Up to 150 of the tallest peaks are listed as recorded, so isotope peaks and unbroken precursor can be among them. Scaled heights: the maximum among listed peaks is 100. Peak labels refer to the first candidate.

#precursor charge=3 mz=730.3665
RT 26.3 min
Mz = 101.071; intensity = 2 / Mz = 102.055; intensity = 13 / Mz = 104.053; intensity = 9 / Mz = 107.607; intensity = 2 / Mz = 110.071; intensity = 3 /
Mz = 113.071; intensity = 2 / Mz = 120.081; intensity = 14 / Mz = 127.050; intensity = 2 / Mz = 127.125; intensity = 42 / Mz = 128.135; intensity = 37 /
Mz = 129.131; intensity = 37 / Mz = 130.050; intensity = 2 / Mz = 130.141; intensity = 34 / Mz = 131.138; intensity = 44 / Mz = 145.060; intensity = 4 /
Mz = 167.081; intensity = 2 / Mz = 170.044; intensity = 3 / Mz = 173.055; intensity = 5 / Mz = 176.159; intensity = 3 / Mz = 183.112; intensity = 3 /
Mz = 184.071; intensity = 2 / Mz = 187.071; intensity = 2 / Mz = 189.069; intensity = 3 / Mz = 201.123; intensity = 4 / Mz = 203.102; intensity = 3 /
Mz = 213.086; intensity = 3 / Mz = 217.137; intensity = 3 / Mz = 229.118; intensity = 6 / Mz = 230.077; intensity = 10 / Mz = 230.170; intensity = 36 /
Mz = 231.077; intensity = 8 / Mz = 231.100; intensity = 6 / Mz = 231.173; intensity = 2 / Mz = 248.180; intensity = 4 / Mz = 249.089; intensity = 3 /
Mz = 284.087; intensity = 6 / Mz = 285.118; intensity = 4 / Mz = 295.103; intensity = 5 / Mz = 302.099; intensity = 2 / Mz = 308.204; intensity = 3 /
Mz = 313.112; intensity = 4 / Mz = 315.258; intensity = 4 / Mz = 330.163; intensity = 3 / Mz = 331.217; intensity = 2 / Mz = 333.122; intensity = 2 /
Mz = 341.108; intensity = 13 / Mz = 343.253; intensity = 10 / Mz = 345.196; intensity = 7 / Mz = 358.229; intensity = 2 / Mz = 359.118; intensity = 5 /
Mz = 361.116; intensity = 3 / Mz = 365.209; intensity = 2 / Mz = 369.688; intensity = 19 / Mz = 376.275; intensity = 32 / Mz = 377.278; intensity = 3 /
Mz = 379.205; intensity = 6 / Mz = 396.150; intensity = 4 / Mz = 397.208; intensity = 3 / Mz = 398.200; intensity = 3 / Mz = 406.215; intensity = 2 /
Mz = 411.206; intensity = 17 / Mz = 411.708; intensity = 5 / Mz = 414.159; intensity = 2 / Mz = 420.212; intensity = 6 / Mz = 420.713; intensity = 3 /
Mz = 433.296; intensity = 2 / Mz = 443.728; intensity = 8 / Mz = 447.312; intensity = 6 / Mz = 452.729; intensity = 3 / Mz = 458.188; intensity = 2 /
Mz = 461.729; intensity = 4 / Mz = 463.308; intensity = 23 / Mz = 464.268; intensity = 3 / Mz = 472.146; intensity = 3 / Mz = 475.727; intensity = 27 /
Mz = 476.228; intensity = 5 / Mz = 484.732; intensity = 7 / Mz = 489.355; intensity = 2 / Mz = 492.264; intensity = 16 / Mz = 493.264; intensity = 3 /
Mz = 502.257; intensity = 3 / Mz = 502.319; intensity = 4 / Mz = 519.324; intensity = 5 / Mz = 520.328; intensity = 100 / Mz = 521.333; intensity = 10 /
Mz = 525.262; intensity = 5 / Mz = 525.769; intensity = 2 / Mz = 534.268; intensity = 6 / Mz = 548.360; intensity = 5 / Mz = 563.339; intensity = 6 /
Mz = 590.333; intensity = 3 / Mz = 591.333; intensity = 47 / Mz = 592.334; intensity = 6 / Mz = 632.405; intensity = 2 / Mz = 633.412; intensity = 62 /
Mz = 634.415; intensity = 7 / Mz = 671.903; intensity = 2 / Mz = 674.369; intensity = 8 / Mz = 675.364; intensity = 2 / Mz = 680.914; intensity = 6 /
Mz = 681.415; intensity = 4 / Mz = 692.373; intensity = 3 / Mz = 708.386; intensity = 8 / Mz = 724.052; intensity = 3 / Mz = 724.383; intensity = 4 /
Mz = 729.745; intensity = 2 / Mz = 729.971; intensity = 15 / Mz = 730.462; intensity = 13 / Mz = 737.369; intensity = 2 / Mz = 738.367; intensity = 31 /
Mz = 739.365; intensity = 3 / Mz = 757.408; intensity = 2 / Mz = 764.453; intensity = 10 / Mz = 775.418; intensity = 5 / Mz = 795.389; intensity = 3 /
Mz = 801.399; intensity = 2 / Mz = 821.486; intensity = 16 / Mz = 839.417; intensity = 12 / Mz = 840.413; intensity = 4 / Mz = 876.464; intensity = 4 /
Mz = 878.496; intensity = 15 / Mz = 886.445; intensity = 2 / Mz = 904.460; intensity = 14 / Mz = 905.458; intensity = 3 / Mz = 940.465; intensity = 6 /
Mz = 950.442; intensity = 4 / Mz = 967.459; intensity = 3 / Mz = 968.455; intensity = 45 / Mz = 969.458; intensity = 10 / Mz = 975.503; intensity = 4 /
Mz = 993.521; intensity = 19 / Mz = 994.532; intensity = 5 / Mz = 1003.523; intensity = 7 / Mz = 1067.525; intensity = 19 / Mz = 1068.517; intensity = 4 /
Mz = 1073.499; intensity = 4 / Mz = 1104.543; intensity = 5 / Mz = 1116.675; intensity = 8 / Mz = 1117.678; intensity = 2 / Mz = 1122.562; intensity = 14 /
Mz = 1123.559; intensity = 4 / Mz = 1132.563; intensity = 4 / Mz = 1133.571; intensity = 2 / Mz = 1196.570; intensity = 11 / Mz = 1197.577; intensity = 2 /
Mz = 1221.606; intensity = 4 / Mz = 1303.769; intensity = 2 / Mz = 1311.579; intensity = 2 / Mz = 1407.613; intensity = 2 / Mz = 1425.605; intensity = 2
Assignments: 102.055 (E immonium); 104.053 (M immonium); 120.081 (F immonium); 127.050 (internal-GS-H2O); 127.125 (reporter ion); 128.135 (reporter ion); 129.131 (reporter ion); 130.141 (reporter ion); 131.138 (reporter ion); 145.060 (internal-GS); 173.055 (internal-N(deam)G); 189.069 (internal-GM); 201.123 (internal-EV-CO); 229.118 (internal-EV); 230.077 (internal-N(deam)GG); 230.170 (cleaved tag); 231.077 (internal-M(ox)T-H2O); 231.173 (cleaved tag 13C); 249.089 (internal-M(ox)T); 284.087 (internal-EN(deam)G-H2O); 302.099 (internal-EN(deam)G); 308.204 (y4-H2O++); 330.163 (internal-TEV); 345.196 (b1); 359.118 (internal-EN(deam)GG); 361.116 (internal-N(deam)GGM); 376.275 (y1); 377.278 (y1 13C); 463.308 (y2); 464.268 (a2); 492.264 (b2); 493.264 (b2 13C); 502.319 (y3-H2O); 520.328 (y3); 521.333 (y3 13C); 563.339 (a3); 591.333 (b3); 592.334 (b3 13C); 633.412 (y4); 634.415 (y4 13C); 674.369 (b4-CH4SO); 738.367 (b4); 739.365 (b4 13C); 764.453 (y5); 775.418 (b5-CH4SO); 839.417 (b5); 840.413 (b5 13C); 878.496 (y7); 904.460 (b6-CH4SO); 905.458 (b6-CH4SO 13C); 940.465 (a6); 950.442 (b6-H2O); 968.455 (b6); 969.458 (b6 13C); 975.503 (y8-H2O); 993.521 (y8); 994.532 (y8 13C); 1003.523 (b7-CH4SO); 1067.525 (b7); 1122.562 (y9); 1123.559 (y9 13C); 1132.563 (b8-CH4SO); 1133.571 (b8-CH4SO 13C); 1196.570 (b8); 1197.577 (b8 13C)
Best candidate: (tmt)-DFVM(ox)TEVEN(deam)GGMLGSK(tmt), near certain, 99%
Modified residues: a TMT 6/10/11-plex tag on the N-terminus, oxidation on M4, deamidation on N9 and a TMT 6/10/11-plex tag on K16; Mass error: -1.0 ppm; Share of listed intensity explained: 70%; Bond coverage: 14 of 15; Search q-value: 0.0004; Neutral mass: 2188.078 Da; Order not shown by the fragments: none

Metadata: The sample analysed here came from Gallus gallus. Sample conditions: strain: specific-pathogen-free chicken; material: bursa of Fabricius; fraction: 5. The digest was prepared with trypsin. MS/MS on Q Exactive Plus, fragmentation by HCD.